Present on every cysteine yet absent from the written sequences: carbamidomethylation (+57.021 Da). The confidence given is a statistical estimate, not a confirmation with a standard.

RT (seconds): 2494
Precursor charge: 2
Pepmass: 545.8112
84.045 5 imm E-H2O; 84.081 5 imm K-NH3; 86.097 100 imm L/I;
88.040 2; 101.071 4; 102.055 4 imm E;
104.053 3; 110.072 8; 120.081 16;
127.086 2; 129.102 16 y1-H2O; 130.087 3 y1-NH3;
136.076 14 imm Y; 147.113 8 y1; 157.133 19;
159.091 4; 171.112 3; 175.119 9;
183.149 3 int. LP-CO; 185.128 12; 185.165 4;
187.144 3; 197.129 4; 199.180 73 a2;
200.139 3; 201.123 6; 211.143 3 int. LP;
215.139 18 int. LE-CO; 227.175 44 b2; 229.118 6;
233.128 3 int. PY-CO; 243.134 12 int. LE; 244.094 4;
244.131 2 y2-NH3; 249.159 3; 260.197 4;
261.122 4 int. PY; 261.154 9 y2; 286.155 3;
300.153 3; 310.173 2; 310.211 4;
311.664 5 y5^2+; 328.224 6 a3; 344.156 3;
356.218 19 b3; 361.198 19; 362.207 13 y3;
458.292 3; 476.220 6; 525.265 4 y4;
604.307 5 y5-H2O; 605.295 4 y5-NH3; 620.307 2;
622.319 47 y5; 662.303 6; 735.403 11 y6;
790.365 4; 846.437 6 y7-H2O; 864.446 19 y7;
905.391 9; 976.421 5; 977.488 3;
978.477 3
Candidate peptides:
* LLELPYTNK, probability 99%
Chemical formula: C51H83N11O15; Precursor mass error: +0.8 ppm; Matched intensity: 71%; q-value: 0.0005; Protein: Serpin domain-containing protein (PSYICH_LOCUS9422, A0A9P0D215); Residues: 279-287; Taxon: Psylliodes chrysocephalus

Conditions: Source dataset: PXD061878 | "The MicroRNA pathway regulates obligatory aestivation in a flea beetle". Material from Psylliodes chrysocephalus was analysed. The sample: material: whole body, adult females (pool of 4). The proteins had been digested by trypsin. The fragmentation method was HCD, and the measurements were made on Q Exactive.